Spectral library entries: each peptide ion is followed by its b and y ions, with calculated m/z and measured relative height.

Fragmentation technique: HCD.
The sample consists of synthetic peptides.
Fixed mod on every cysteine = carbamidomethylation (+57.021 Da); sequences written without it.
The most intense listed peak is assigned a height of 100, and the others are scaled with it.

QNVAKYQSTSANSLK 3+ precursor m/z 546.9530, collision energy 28
147.11 17 y1
243.11 16 b2
260.20 5 y2
310.17 5 y6^2+
342.18 5 b3
347.23 4 y3
352.69 4 b6^2+
360.70 6 y7^2+
404.21 2 y8^2+
413.21 4 b4
460.24 2 b8^2+
461.27 10 y4
532.31 26 y5
549.77 4 y10^2+
589.79 2 b11^2+
613.82 40 y11^2+
619.34 78 y6
649.34 100 y12^2+
698.88 53 y13^2+
704.37 18 b6
720.39 42 y7
746.87 2 b14^2+
755.90 24 y14^2+
807.42 68 y8
919.46 3 b8
935.48 12 y9
1098.54 16 y10

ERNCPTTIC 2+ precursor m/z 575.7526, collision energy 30
179.05 100 y1
286.15 2 b2
292.13 28 y2
379.67 2 b6^2+
393.18 3 y3
430.19 4 b7^2+
486.73 3 b8^2+
560.22 12 b4
591.28 6 y5
657.28 2 b5
758.33 12 b6
859.37 39 b7
972.46 39 b8

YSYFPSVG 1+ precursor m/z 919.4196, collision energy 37
175.11 33 y2
251.10 82 b2
262.14 34 y3
359.19 100 y4
414.17 10 b3
506.26 11 y5
561.23 3 b4

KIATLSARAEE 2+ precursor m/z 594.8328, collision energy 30
148.06 1 y1
242.19 12 b2
313.22 7 b3
414.27 3 b4
421.27 1 b8^2+
504.24 1 y4
521.31 9 b10^2+
527.36 4 b5
575.28 5 y5
614.39 2 b6
662.31 24 y6
775.39 19 y7
876.44 27 y8
947.48 100 y9
1060.56 31 y10

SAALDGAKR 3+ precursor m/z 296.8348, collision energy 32
159.08 13 b2
175.12 60 y1
216.14 12 y4^2+
230.11 3 b3
273.65 10 y5^2+
303.21 15 y2
330.20 9 y6^2+
374.25 4 y3
431.27 71 y4
546.30 100 y5
659.38 15 y6

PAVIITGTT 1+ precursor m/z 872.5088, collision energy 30
169.10 28 b2
221.11 2 y2
268.17 93 b3
278.13 1 y3
379.18 5 y4
381.25 100 b4
492.27 3 y5
494.33 29 b5
595.38 12 b6
605.35 2 y6
652.40 7 b7
753.45 6 b8

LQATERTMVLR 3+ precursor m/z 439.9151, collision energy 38
175.12 100 y1
242.15 18 b2
288.20 18 y2
310.18 3 y5^2+
387.27 13 y3
388.23 24 y6^2+
452.76 10 y7^2+
503.28 20 y8^2+
518.31 19 y4
538.80 95 y9^2+
572.31 4 b10^2+
602.83 51 y10^2+
619.36 42 y5

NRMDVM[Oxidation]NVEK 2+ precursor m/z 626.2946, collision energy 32
147.11 100 y1
271.15 12 b2
276.16 84 y2
375.22 21 y3
382.16 48 b6^2+
402.19 11 b3
439.19 46 b7^2+
488.72 22 b8^2+
489.27 7 y4
517.22 75 b4
553.24 9 b9^2+
616.29 80 b5
636.30 9 y5
735.37 18 y6
763.32 62 b6
850.40 8 y7
877.37 98 b7
976.43 46 b8
981.44 10 y8
1105.48 58 b9

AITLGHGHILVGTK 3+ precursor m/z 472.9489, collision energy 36
147.11 60 y1
185.13 65 b2
248.16 38 y2
286.18 15 b3
305.18 100 y3
384.24 4 y7^2+
404.25 54 y4
412.75 5 y8^2+
481.28 46 y9^2+
509.79 46 y10^2+
517.33 46 y5
566.34 17 y11^2+
616.86 23 y12^2+
630.42 23 y6
767.48 19 y7
787.42 4 b8
824.50 48 y8
961.56 5 y9
1018.58 14 y10